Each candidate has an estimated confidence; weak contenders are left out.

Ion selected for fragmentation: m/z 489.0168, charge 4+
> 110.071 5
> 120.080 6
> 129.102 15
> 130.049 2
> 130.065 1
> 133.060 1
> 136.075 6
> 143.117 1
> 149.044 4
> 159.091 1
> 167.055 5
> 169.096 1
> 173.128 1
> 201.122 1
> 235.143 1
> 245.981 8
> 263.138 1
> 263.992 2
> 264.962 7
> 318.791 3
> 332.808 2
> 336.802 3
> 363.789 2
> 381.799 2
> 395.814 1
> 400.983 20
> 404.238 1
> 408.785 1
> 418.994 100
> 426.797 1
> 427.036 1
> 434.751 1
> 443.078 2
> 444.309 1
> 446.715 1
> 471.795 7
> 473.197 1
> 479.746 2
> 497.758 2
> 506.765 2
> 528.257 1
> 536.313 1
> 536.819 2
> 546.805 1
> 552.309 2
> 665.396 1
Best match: NDKDLFKAVDAALKKYN
ID confidence: probable
Close rivals: none
PTMs: none | Molecular formula: C88H141N23O27 | Monoisotopic mass: 1952.0367 Da | Precursor mass error: +0.7 ppm | Share of listed intensity explained: 8% | Bond coverage: 6 of 16 | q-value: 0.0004 | Protein: Kininogen-1 (KNG1, P01042) | Position in protein: 29-45 | Taxon: Homo sapiens | Residues the ladder does not order: N1-D4, L5-K7, A8-D10, K14-Y16
Marked peaks: imm. F (120.080), imm. Y (136.075), y4 (552.309), y7 2+ (404.238), y5 (665.396), y10 2+ (546.805), b4 (473.197), y1 (133.060)

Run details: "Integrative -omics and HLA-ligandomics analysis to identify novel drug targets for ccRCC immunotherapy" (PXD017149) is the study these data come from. Source organism: Homo sapiens. Experimental condition: material: tumor tissue; clinical group: clear cell renal cell carcinoma; extract: HLA class II peptides (Tü39 and L243 immunoprecipitation). The spectra come from peptides that were not subjected to protease digestion. Instrument: LTQ Orbitrap, HCD.